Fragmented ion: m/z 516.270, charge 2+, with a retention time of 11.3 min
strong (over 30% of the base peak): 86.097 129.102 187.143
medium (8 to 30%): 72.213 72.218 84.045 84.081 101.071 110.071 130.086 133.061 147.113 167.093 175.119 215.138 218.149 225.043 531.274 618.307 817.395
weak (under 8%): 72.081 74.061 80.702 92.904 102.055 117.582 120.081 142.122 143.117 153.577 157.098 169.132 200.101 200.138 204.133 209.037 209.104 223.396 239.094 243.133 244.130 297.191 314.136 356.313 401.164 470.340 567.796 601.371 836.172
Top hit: TIAQSPTDAK, secure, 99%
Molecular formula: C43H74N12O17 | Monoisotopic mass: 1030.5295 Da | Intensity explained: 63% | Backbone bonds with an ion: 5 of 9 | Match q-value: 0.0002 | From protein: Sortilin N-terminal domain-containing protein (NITMOv2_0612, A0A0K2G7W5) | Protein's organism: Nitrospira moscoviensis | Precursor neutral mass: 1030.525 Da | Residues the ladder does not order: T1-I2, A3-Q4, P6-D8
Annotated peaks: 187.143 -> a2, 129.102 -> y1-H2O, 86.097 -> imm(L/I), 84.081 -> imm(K-NH3), 215.138 -> b2, 817.395 -> y8, 147.113 -> y1, 101.071 -> imm(Q), 218.149 -> y2, 531.274 -> y5, 84.045 -> imm(Q-NH3), 618.307 -> y6, 130.086 -> y1-NH3, 200.101 -> internal AQ, 74.061 -> a1, 200.138 -> y2-H2O, 401.164 -> internal SPTD, 314.136 -> internal PTD

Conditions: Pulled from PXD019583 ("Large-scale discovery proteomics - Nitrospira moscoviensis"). The sample comes from Nitrospira moscoviensis. Recorded for this sample: run type: fraction series; strain: M-1; genome: NZ_CP011801.1; material: cells; medium: NOB mineral salts medium with nitrite; setting: membrane bioreactor, steady state; extract: soluble protein fraction, high pH reversed-phase fractionated; fraction: high pH fraction 2. Cleaved with trypsin. MS instrument: Q Exactive.